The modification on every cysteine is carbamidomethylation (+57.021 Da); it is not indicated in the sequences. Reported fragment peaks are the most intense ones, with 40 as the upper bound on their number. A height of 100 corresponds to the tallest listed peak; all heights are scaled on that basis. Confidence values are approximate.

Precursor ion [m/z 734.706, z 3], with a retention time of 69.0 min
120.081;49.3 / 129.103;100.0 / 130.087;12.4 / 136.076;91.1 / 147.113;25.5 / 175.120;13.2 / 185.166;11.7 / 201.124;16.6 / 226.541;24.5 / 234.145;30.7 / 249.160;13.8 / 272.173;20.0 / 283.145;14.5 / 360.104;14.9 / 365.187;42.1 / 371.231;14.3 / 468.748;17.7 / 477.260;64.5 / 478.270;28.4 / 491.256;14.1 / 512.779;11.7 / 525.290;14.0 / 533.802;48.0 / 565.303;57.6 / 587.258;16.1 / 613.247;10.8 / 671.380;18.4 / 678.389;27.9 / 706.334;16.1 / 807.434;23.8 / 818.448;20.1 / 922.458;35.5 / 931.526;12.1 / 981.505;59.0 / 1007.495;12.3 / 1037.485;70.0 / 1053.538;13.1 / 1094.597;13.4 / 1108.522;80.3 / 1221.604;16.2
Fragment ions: y1+ +K at 147.113, y2+ +S at 234.145, y3+ +M at 365.187, y4+ +I at 478.270, y5+ +S at 565.303, y6+ +I at 678.389, y7+ +E at 807.434, y8+ +D at 922.458, y9+ +D at 1037.485, y10+ +A at 1108.522, y11+ +L at 1221.604, b3+ +KLE at 371.231, b6+ +KGD at 671.380, b7+ +F at 818.448, b8+ +Y at 981.505, b8++ at 491.256, b9+ +L at 1094.597, y1-H2O+ at 129.103, y1-NH3+ at 130.087, IS internal at 201.124, DDE internal at 360.104, imm(F) at 120.081, imm(Y) at 136.076
Assignment: KLEKGDFYLADDEISIMSK, firm
Mods: none
Elemental formula: C98H156N22O33S
Explained intensity: 72%
Source protein: Beta-glucosidase-like glycosyl hydrolase (Ferpe_0440, H9UAN7)
Location: 463-481
Protein's organism: Fervidobacterium pennivorans
Neutral mass: 2201.096 Da

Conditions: Derived from Fervidobacterium pennivorans DSM 9078. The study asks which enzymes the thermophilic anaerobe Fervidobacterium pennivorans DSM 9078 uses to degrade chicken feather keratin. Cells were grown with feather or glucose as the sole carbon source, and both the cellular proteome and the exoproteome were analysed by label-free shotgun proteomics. Proteins were digested with trypsin. Tandem mass spectra were obtained on Orbitrap Exploris 480.